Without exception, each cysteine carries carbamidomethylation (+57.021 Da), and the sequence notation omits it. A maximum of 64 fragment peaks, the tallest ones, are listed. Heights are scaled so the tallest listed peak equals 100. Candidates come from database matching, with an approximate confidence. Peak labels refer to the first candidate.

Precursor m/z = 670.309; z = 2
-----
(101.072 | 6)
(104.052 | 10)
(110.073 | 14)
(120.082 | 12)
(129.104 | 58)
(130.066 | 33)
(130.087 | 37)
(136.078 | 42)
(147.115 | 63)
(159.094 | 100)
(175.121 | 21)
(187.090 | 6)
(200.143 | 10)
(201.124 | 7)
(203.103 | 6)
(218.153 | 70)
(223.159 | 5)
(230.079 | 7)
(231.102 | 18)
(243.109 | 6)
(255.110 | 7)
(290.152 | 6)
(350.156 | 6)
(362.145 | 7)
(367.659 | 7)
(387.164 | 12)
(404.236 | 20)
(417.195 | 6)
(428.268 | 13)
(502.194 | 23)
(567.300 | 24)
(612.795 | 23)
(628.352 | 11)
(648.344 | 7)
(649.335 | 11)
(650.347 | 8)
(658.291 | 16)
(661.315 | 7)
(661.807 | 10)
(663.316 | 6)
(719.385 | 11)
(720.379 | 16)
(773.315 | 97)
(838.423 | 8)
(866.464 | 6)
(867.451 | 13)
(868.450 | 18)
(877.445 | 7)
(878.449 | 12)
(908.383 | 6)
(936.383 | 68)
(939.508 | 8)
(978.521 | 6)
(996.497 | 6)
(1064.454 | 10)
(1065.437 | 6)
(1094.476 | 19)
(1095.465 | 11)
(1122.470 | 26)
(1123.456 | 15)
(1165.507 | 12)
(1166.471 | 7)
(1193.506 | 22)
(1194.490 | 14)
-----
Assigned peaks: {"147.115": "y1+ +K", "218.153": "y2+ +A", "404.236": "y3+ +W", "567.300": "y4+ +Y", "838.423": "y7+ +GVD", "612.795": "y10++ +RDD", "387.164": "b3+ +DRD", "502.194": "b4+ +D", "658.291": "b6+ +GV", "773.315": "b7+ +D", "936.383": "b8+ +Y", "1122.470": "b9+ +W", "1193.506": "b10+ +A", "129.104": "y1-H2O+", "130.087": "y1-NH3+", "200.143": "y2-H2O+", "201.124": "y2-NH3+", "255.110": "b2-NH3+", "908.383": "a8+", "1094.476": "a9+", "1165.507": "a10+", "661.807": "p-NH3++", "350.156": "YW internal", "136.078": "immonium Y", "159.094": "immonium W"}
Shortlist:
1. DRDDGVDYWAK, secure, 99%
Molecular formula: C58H82N16O21; Calculated mass: 1338.5840 Da; Intensity explained: 66%; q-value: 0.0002; Organism: Homo sapiens; Termini: one end was not made by the enzyme

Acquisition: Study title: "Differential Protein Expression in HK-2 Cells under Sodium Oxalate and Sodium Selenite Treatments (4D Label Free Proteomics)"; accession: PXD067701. The sample was taken from Homo sapiens. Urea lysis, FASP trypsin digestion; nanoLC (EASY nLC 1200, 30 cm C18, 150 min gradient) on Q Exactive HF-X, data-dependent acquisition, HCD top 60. Recorded for this sample: strain: HK-2; material: cells. Digest: trypsin. Fragmentation | HCD.